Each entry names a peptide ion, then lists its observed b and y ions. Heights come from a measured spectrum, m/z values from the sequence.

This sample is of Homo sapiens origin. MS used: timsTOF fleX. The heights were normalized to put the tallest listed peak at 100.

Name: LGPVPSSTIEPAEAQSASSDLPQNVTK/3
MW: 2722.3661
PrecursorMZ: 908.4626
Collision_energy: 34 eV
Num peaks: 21
248.1605 42 y2
268.1656 20 b3
367.2340 64 b4
461.2718 18 y4
551.3188 36 b6
580.3013 7 y11^2
589.3304 42 y5
686.3832 100 y6
739.3985 48 b8
799.4672 51 y7
852.4825 44 b9
914.4942 34 y8
981.5251 50 b10
1001.5262 64 y9
1088.5582 22 y10
1149.6150 8 b12
1159.5953 8 y11
1246.6273 45 y12
1278.6576 32 b13
1349.6947 19 b14
1477.7533 21 b15

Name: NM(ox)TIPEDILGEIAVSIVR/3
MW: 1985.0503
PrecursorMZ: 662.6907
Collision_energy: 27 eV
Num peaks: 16
262.0856 55 b2
387.2714 49 y3
474.3035 30 y4
476.2173 16 b4
528.8242 51 y10^2
573.3719 39 y5
644.4090 100 y6
755.9274 38 y14^2
757.4930 51 y7
817.3397 30 b7
886.5356 14 y8
930.4237 33 b8
943.5571 49 y9
1056.6411 22 y10
1100.5293 35 b10
1229.5718 14 b11

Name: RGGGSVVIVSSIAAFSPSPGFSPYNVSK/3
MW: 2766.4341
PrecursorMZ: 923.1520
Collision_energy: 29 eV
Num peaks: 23
333.2133 57 y3
447.2562 43 y4
548.2771 15 y10^2
592.3433 42 b13^2
627.8619 67 b14^2
640.3195 66 y12^2
683.8355 91 y13^2
701.3961 100 b15^2
707.3723 43 y6
726.4257 33 b8
744.9121 58 b16^2
794.4043 29 y7
828.4069 34 y16^2
836.9545 55 b18^2
941.4727 6 y8
987.5258 42 b21^2
1031.0419 54 b22^2
1095.5470 38 y10
1161.0999 39 b24^2
1183.6793 15 b13
1249.1523 43 y25^2
1267.6555 49 b26^2
1279.6317 43 y12

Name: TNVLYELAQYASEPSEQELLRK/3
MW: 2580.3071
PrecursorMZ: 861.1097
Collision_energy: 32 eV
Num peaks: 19
315.1663 90 b3
428.2504 33 b4
550.3090 86 y9^2
591.3137 33 b5
658.3463 54 y11^2
658.4246 34 y5
720.3563 28 b6
775.3965 32 y13^2
833.4404 58 b7
839.4258 80 y14^2
874.9443 32 y15^2
904.4775 26 b8
931.4863 54 y16^2
996.0076 45 y17^2
1032.5360 14 b9
1077.5393 100 y18^2
1099.6106 21 y9
1134.0813 52 y19^2
1183.6156 54 y20^2

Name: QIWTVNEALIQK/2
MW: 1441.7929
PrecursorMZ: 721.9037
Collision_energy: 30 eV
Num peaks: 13
388.2554 51 y3
428.2292 59 b3
501.3395 57 y4
572.3766 64 y5
628.3453 11 b5
701.4192 55 y6
815.4622 50 y7
914.5306 59 y8
942.4680 22 b8
1015.5782 100 y9
1168.6361 25 b10
1201.6576 20 y10
1296.6947 21 b11

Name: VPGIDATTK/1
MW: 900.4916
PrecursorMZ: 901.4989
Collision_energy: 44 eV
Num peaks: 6
420.2453 25 y4
553.2980 39 b6
654.3457 100 b7
705.3777 20 y7
755.3934 34 b8
802.4305 51 y8

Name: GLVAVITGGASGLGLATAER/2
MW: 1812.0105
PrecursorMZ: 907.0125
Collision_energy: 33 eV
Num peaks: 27
270.1812 71 b3
341.2183 95 b4
375.1987 81 y3
440.2867 87 b5
476.2463 36 y4
547.2834 70 y5
553.3708 73 b6
654.4185 38 b7
660.3675 51 y6
711.4399 62 b8
717.3890 65 y7
768.4614 36 b9
830.4730 35 y8
839.4985 100 b10
887.4945 35 y9
926.5306 25 b11
974.5266 27 y10
983.5520 62 b12
1045.5636 8 y11
1096.6361 55 b13
1102.5851 68 y12
1153.6576 27 b14
1159.6066 40 y13
1260.6543 58 y14
1266.7416 46 b15
1337.7787 24 b16
1373.7383 23 y15

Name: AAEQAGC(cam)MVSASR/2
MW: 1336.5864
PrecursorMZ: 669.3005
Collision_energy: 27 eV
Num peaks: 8
400.1827 44 b4
420.2201 100 y4
519.2885 77 y5
650.3290 82 y6
810.3597 15 y7
867.3812 32 y8
918.3808 42 b9
938.4183 14 y9